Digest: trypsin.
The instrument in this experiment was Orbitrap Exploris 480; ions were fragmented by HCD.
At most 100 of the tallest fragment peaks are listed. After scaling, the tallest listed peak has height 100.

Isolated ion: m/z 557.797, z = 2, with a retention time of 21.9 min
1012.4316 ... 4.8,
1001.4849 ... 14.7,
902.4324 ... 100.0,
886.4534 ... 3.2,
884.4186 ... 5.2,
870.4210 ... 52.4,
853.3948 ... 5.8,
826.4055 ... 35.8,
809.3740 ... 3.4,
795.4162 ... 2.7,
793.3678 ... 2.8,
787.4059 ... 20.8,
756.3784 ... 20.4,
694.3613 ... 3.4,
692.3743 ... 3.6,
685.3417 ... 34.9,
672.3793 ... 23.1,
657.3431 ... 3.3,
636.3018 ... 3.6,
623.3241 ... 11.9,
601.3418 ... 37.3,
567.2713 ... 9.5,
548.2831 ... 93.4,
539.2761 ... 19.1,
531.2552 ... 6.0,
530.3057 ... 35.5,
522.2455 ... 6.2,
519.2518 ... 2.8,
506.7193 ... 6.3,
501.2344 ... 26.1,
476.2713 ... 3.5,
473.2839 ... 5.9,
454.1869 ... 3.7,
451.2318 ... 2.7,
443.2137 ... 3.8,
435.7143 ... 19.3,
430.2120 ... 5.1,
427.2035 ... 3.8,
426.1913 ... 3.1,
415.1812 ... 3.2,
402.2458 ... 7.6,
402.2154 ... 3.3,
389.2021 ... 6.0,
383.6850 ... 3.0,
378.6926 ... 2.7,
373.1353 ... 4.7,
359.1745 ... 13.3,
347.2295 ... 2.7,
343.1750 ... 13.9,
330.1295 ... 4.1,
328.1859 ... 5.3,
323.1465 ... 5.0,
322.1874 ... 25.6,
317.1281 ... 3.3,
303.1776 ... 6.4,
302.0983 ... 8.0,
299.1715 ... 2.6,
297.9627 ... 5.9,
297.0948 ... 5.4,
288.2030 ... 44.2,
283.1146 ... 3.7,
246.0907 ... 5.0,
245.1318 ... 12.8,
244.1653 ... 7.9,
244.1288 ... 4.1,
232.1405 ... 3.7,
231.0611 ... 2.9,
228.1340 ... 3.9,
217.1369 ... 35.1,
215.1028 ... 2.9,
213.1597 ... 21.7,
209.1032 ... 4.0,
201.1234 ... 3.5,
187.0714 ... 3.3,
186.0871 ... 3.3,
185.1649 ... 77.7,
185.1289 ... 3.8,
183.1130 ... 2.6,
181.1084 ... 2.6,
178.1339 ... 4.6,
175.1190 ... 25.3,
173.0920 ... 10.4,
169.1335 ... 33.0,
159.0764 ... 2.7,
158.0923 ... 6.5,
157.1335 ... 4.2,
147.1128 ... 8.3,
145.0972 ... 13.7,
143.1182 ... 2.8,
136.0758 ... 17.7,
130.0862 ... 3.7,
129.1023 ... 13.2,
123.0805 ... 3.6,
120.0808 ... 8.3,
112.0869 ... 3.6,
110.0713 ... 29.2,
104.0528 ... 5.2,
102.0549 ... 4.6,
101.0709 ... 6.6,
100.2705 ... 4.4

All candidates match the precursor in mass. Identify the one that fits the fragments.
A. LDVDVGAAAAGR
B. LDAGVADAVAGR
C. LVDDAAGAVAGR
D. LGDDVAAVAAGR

C: LVDDAAGAVAGR.

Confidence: 0.99
Fragment ions: 902.43 = y10; 185.16 = a2; 601.34 = y7; 530.31 = y6; 175.12 = y1; 672.38 = y8; 213.16 = b2; 787.41 = y9; 302.10 = internal DDA; 402.25 = y4; 158.09 = y1-NH3; 303.18 = y3; 473.28 = y5; 328.19 = b3; 884.42 = y10-H2O; 373.14 = internal DDAA; 330.13 = internal VDD; 228.13 = internal GAV; 443.21 = b4; 232.14 = y2; 112.09 = immonium R-NH3; 299.17 = internal AGAV